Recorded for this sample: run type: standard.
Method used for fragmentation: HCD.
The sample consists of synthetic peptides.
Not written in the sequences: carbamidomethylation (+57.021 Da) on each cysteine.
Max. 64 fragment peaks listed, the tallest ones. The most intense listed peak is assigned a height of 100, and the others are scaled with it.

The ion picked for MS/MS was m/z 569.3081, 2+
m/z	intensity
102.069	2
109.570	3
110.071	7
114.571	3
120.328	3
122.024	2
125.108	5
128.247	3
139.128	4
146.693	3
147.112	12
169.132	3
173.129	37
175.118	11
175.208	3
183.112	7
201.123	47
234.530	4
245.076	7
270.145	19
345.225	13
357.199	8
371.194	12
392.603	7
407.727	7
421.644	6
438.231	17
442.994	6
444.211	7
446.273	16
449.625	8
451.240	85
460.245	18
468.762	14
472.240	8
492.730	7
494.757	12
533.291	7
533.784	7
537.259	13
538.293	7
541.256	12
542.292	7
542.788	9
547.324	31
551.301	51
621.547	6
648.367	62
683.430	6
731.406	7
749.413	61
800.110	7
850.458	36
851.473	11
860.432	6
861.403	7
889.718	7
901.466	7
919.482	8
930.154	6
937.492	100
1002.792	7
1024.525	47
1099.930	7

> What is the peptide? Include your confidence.
LSSTTTTTGLR (confident)

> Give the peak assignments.
y1 (175.118), y3 (345.225), y4 (446.273), y5 (547.324), y6 (648.367), y7 (749.413), y8 (850.458), y9 (937.492), y10 (1024.525), b2 (201.123), y7-H2O (731.406), y9-H2O (919.482), y9-H2O++ (460.245), b2-H2O (183.112), b3-H2O (270.145), b4-H2O (371.194), b5-H2O (472.240), a2 (173.129)

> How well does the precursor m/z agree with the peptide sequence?
The expected m/z is 569.3091, making the error -1.8 ppm.

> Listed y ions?
y1, y3, y4, y5, y6, y7, y8, y9 and y10.

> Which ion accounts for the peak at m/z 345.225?
The peak at m/z 345.225 is the ion y3, which here means the last 3 residues (GLR), charge 1+.

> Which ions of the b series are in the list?
b2.